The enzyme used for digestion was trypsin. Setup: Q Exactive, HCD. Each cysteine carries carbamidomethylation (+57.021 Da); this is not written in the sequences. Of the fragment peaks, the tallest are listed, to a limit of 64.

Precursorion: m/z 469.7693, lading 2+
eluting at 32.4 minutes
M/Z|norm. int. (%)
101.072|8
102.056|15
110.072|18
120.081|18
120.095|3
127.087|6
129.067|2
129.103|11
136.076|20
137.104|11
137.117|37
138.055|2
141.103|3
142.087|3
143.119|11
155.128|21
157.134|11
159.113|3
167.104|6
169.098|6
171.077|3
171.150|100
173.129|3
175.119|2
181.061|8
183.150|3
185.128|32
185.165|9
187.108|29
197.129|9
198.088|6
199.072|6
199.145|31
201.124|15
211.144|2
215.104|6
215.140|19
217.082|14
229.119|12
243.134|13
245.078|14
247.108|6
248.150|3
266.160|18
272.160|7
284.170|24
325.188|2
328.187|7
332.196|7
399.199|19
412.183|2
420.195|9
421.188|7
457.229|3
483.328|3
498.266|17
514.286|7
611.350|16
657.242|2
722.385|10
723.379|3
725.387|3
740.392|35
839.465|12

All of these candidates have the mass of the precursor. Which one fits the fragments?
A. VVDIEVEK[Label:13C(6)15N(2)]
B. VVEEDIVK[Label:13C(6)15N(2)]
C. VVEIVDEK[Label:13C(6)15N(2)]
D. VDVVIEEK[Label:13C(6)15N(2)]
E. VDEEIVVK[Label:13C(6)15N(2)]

Candidate C, VVEIVDEK[Label:13C(6)15N(2)]. In terms of matched b and y ions, the counts are 5 for A, 7 for B, 9 for C, 4 for D and 3 for E.

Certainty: near certain, 99%
Interpreted peaks:
Imm-E	102.056
y1-H2O	137.117
y1	155.128
a2	171.150
int VD-CO	187.108
b2	199.145
int VE-CO	201.124
int VD	215.104
int EI-CO	215.140
int DE-CO	217.082
int VE	229.119
int EI	243.134
int DE	245.078
y2-H2O	266.160
y2	284.170
b3	328.187
y3	399.199
int EIVD	457.229
y4	498.266
y5	611.350
y6-H2O	722.385
y6	740.392
y7	839.465